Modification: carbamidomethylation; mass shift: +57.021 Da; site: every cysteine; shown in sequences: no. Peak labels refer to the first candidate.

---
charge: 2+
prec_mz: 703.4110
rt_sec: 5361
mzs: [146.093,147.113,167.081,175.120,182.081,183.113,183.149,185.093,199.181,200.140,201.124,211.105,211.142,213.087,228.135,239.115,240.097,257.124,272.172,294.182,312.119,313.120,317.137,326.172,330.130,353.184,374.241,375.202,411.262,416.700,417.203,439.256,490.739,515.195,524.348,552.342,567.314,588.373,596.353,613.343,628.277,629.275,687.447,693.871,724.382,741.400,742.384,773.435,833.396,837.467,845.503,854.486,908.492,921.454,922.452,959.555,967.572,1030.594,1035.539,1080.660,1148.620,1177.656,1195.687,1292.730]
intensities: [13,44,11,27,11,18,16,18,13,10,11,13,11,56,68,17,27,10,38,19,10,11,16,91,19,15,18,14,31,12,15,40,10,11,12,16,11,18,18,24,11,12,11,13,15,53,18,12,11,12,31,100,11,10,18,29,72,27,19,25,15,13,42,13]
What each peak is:
175.12  y1 +R
272.17  y2 +P
613.34  y5 +NQV
741.40  y6 +Q
854.49  y7 +L
967.57  y8 +I
1080.66  y9 +I
1195.69  y10 +D
1292.73  y11 +P
211.14  b2 +LP
326.17  b3 +D
439.26  b4 +I
552.34  b5 +I
724.38  y6-NH3
837.47  y7-NH3
183.15  a2
411.26  a4
524.35  a5
185.09  int PD-CO
213.09  int PD
Peptide: LPDIILQNQVPR
Estimated probability: 0.99
Precursor mass error: -1.0 ppm
Share of listed intensity explained: 49%
Cleavages seen: 9 of 11
Likely interfering peptide: LNFANGTVTLGGIK, charge 2, m/z 702.90; its peaks: y1 147.11, b2 228.14, y4 374.24, b3 375.20, y6 588.37, y7 687.45, y10 959.56, y11 1030.59, y12 1177.66

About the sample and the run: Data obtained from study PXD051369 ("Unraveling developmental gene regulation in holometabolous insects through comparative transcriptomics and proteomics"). Derived from Bombyx mori. Conditions of this sample: material: whole animal; time: pupa, day 3 post-pupation; stage: pupa. Proteolysis was carried out with trypsin. MS/MS on Orbitrap Exploris 480, fragmentation by HCD.